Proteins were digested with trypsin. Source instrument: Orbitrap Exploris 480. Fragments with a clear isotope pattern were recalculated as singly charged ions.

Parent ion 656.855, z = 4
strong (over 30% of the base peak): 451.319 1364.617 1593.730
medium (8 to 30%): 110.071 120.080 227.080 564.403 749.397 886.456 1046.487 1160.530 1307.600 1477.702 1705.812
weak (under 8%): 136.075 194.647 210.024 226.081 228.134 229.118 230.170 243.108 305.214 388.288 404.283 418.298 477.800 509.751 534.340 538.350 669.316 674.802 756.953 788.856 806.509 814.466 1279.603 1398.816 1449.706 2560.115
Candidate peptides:
#1 (+304.21)-DESLHC(+57.02)NFGIDLINQIK(+304.21) (0.99)
Mods: a TMTpro tag on the N-terminus, carbamidomethylation on C6 and a TMTpro tag on K17; Monoisotopic mass: 2623.3925 Da; Cleavages seen: 11 of 16; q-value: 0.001; Neutral mass: 2623.391 Da
Peak annotations: {"451.319": "y(1)+", "1364.617": "b(9)+", "1307.600": "b(8)+", "564.403": "y(2)+", "1477.702": "b(10)+", "1160.530": "b(7)+", "1705.812": "b(12)+", "749.397": "b(4)+", "110.071": "immonium H", "886.456": "b(5)+", "1046.487": "b(6)+", "120.080": "immonium F", "1449.706": "a(10)+", "1279.603": "a(8)+", "305.214": "cleaved tag", "243.108": "internal NQ", "229.118": "internal ID", "228.134": "internal IN", "806.509": "y(4)+"}